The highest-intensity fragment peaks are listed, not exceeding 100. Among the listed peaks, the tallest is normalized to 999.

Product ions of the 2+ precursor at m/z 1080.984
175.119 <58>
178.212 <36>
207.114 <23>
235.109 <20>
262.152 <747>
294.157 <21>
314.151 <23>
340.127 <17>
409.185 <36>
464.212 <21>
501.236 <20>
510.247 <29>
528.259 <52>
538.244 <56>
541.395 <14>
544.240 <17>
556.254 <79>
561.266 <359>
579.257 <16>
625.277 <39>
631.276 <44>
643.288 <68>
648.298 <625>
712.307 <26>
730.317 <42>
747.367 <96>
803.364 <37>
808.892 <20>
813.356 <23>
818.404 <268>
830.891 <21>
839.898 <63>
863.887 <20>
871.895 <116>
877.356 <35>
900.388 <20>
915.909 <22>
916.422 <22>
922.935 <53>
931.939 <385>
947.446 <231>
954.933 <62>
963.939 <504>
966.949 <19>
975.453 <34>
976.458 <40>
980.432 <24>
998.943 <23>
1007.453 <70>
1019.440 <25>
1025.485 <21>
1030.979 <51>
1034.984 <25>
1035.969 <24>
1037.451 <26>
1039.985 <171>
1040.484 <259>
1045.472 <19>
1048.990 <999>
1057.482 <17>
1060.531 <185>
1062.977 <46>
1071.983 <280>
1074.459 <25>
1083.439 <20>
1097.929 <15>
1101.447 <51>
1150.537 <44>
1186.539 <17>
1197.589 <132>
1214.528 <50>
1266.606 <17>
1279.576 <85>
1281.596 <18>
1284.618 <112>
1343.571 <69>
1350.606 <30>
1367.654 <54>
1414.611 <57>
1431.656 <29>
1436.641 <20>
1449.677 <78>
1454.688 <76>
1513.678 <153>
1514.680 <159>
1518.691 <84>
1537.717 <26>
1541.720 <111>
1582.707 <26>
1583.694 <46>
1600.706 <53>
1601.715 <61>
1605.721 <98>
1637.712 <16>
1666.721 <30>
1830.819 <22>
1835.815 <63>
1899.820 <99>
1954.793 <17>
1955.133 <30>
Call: FSPSHSSM[+15.9949]SHLEAVSPSDSR
Confidence: confident, 99%
Modified residues: oxidation on M8
Molecular formula: C89H137N27O34S
Calculated monoisotopic mass: 2159.9542 Da
Intensity explained: 85%
Cleavages seen: 17 of 19
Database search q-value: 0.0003
Protein: Histone-lysine N-methyltransferase SETD5 (SETD5, Q9C0A6)
Neutral mass: 2159.953 Da
Stretches of unproven order: P3-S4, S17-D18
Peak identities:
mz,ion
175.119,y1
207.114,a2
235.109,b2
262.152,y2
314.151,b3-H2O
409.185,int SPSH
464.212,y4
528.259,a5
538.244,b5-H2O
544.240,y5-NH3
556.254,b5
561.266,y5
625.277,b6-H2O
631.276,y6-NH3
643.288,b6
648.298,y6
712.307,b7-H2O
730.317,b7
747.367,y7
803.364,y15 2+
813.356,b8-CH4SO
818.404,y8
839.898,y16-CH4SO 2+
871.895,y16 2+
877.356,b8
900.388,b9-CH4SO
931.939,y18-CH4SO 2+
947.446,y9
954.933,y18-H2O 2+
963.939,y18 2+
975.453,y19-CH4SO 2+
998.943,y19-NH3 2+
1007.453,y19 2+
1037.451,b10-CH4SO
1048.990,p-CH4SO 2+
1060.531,y10
1071.983,p-H2O 2+
1083.439,b10-H2O
1101.447,b10
1150.537,b11-CH4SO
1186.539,a11
1197.589,y11
1214.528,b11
1266.606,y12-H2O
1279.576,b12-CH4SO
1284.618,y12
1343.571,b12
1350.606,b13-CH4SO
1367.654,y13-CH4SO
1414.611,b13
1431.656,y13
1449.677,b14-CH4SO
1454.688,y14-CH4SO
1513.678,b14
1514.680,b14 isotope
1518.691,y14
1541.720,y15-CH4SO
1582.707,b15-H2O
1600.706,b15
1601.715,b15 isotope
1605.721,y15
1835.815,b18-CH4SO
1899.820,b18

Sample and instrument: This one is from Homo sapiens. Sample conditions: strain: HEK293T; material: cells, anti-FLAG immunoprecipitate (SETD5 gel band); genotype: Flag-SETD5 and OGT overexpression; treatment: Thiamet-G (OGA inhibitor); extract: anti-FLAG immunoprecipitation, in-gel tryptic digest. Cleavage enzyme: trypsin. Data were collected with HCD fragmentation on Orbitrap Fusion Lumos.